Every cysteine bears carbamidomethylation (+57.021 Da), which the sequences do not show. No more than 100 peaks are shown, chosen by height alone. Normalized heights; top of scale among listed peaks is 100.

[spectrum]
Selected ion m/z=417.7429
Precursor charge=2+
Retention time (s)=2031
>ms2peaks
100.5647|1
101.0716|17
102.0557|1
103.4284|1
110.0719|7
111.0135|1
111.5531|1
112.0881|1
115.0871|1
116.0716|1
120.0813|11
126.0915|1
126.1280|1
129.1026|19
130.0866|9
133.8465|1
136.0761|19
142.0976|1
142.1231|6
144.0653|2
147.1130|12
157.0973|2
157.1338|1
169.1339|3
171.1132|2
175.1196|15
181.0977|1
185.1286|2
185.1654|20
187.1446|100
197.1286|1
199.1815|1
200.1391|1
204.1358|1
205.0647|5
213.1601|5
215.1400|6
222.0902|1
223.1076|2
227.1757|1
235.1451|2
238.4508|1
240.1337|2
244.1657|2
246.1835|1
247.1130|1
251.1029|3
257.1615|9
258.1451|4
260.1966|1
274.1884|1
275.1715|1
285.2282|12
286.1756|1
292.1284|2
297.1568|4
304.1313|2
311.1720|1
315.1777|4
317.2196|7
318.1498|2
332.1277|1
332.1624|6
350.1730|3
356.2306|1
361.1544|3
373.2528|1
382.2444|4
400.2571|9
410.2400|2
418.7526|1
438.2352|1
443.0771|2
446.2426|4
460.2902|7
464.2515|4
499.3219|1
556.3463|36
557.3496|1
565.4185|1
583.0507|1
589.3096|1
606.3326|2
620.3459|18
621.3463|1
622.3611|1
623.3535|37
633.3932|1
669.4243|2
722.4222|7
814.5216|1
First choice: TLGVM[+15.9949]GLK
Assignment confidence: 0.99
Modified residues: oxidation on M5; Chemical formula: C36H67N9O11S; Matched intensity: 47%; Backbone bonds with an ion: 5 of 7; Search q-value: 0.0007; Neutral mass: 833.471 Da; Order not shown by the fragments: T1-L2, G3-V4
Identified fragments:
129.1026: y(1)-H2O
130.0866: y(1)-NH3
147.1130: y(1)
187.1446: a(2)
197.1286: b(2)-H2O
215.1400: b(2)
244.1657: a(3)
260.1966: y(2)
304.1313: int(GVM[+15.9949])
317.2196: y(3)
318.1498: int(M[+15.9949]GL)
361.1544: int(GVM[+15.9949]G)
400.2571: y(4)-CH4SO
446.2426: y(4)-H2O
464.2515: y(4)
499.3219: y(5)-CH4SO
556.3463: y(6)-CH4SO
557.3496: y(6)-CH4SO 13C
620.3459: y(6)
621.3463: y(6) 13C

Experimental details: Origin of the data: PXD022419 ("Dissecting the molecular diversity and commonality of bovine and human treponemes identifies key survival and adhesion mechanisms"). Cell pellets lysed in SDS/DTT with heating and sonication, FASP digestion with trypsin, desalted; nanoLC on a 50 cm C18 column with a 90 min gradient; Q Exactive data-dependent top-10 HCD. Conditions of this sample: material: cell pellet. Proteolysis was carried out with trypsin. The data come from Q Exactive.